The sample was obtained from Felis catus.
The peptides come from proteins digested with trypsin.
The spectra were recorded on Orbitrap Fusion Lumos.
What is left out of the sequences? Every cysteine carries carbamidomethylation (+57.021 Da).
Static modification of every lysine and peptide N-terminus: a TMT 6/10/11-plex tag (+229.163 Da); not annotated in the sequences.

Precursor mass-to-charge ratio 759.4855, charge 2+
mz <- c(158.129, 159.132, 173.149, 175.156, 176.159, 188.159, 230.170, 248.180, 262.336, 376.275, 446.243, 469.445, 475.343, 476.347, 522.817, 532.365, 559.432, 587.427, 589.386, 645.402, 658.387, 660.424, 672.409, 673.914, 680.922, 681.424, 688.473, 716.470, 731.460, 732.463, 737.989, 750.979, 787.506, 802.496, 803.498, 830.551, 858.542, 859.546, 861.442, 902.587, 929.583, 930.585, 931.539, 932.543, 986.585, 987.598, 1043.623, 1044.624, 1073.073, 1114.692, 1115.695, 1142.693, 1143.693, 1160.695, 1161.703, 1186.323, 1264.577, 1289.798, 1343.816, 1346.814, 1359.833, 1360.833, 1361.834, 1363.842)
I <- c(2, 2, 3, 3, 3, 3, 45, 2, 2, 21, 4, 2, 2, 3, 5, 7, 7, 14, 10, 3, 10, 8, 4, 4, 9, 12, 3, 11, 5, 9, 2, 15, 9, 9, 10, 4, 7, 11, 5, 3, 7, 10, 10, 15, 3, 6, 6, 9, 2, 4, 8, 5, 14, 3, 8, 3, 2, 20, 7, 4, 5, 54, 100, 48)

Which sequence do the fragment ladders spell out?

Neutral mass 1516.956 Da (precursor m/z 759.4855, 2+).

y ladder, starting at 19.018 for water plus a proton, read from the C-terminus:
y1 376.275: +357.257 = K(+229.16)
y2 475.343: +99.068 = V
y3 532.365: +57.022 = G
y4 589.386: +57.021 = G
y5 660.424: +71.038 = A
y6 731.460: +71.036 = A
y7 802.496: +71.036 = A
y8 931.539: +129.043 = E
Taking the last y ion from MH+ leaves 586.42 = K(+229.16) with the terminal +229.16

b ions: N-terminus first, starting mass one proton (1.007):
b1 587.427: +586.420 = K(+229.16) with the terminal +229.16
b2 716.470: +129.043 = E
b3 787.506: +71.036 = A
b4 858.542: +71.036 = A
b5 929.583: +71.041 = A
b? 1043.623: +114.040 = maybe N, or G + G
b? 1142.693: +99.070 = V
End of the b ladder to MH+ - H2O: 357.26 = K(+229.16)

Calculated mass 1516.955 Da; matched peptide KEAAAGGVK.

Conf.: 0.99
Assigned peaks:
* 230.170 = tag ion
* 376.275 = y1
* 475.343 = y2
* 532.365 = y3
* 559.432 = a1
* 587.427 = b1
* 589.386 = y4
* 660.424 = y5
* 688.473 = a2
* 716.470 = b2
* 731.460 = y6
* 787.506 = b3
* 802.496 = y7
* 830.551 = a4
* 858.542 = b4
* 929.583 = b5
* 931.539 = y8
* 1043.623 = b7
* 1114.692 = a8
* 1142.693 = b8